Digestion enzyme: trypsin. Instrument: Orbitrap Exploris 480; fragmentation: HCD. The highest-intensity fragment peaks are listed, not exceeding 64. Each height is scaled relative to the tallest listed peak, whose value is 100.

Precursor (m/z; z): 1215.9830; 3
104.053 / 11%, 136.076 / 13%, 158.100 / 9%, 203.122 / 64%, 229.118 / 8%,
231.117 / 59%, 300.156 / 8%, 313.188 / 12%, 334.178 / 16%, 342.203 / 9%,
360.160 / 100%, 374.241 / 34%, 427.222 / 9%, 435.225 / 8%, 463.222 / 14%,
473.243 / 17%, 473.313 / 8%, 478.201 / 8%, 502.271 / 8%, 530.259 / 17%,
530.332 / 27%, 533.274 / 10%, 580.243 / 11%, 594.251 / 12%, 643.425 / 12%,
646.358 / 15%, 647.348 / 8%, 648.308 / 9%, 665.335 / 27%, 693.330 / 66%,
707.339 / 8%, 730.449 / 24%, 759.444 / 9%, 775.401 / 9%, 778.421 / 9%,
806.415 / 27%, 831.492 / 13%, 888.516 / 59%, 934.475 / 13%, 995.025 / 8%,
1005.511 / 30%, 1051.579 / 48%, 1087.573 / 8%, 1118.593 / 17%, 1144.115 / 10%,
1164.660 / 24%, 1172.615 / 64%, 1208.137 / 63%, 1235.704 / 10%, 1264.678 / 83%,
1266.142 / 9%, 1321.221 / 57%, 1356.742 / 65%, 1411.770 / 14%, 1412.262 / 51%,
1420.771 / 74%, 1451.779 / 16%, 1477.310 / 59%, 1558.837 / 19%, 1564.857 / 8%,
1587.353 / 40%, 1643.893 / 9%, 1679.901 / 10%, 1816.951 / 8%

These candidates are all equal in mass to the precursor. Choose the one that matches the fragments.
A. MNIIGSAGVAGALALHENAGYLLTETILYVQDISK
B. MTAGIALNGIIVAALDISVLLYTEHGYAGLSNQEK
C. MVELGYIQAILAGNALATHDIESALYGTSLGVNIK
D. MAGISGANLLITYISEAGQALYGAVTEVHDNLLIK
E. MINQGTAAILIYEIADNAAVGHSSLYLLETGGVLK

Option C, MVELGYIQAILAGNALATHDIESALYGTSLGVNIK. Count the b and y ions that match: 1 for A, 2 for B, 34 for C, 0 for D and 1 for E.

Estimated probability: 0.99
Fragment assignments:
| m/z | ion |
|---|---|
| 104.053 | imm(M) |
| 136.076 | imm(Y) |
| 203.122 | a2 |
| 229.118 | int VE |
| 231.117 | b2 |
| 300.156 | int ELG |
| 313.188 | int IQA |
| 334.178 | int LGY |
| 342.203 | int VEL |
| 360.160 | b3 |
| 374.241 | y3 |
| 435.225 | int SALY |
| 463.222 | int ELGY |
| 473.243 | b4 |
| 473.313 | y4 |
| 502.271 | a5 |
| 530.259 | b5 |
| 530.332 | y5 |
| 665.335 | a6 |
| 693.330 | b6 |
| 730.449 | y7 |
| 778.421 | a7 |
| 806.415 | b7 |
| 831.492 | y8 |
| 888.516 | y9 |
| 934.475 | b8 |
| 995.025 | y19^2+ |
| 1005.511 | b9 |
| 1051.579 | y10 |
| 1118.593 | b10 |
| 1144.115 | y22^2+ |
| 1164.660 | y11 |
| 1172.615 | y23^2+ |
| 1208.137 | y24^2+ |
| 1235.704 | y12 |
| 1264.678 | y25^2+ |
| 1321.221 | y26^2+ |
| 1356.742 | y27^2+ |
| 1411.770 | y28-H2O^2+ |
| 1412.262 | y28-NH3^2+ |
| 1420.771 | y28^2+ |
| 1451.779 | y14 |
| 1477.310 | y29^2+ |
| 1558.837 | y30^2+ |
| 1564.857 | y15 |
| 1587.353 | y31^2+ |
| 1643.893 | y32^2+ |
| 1679.901 | y16 |
| 1816.951 | y17 |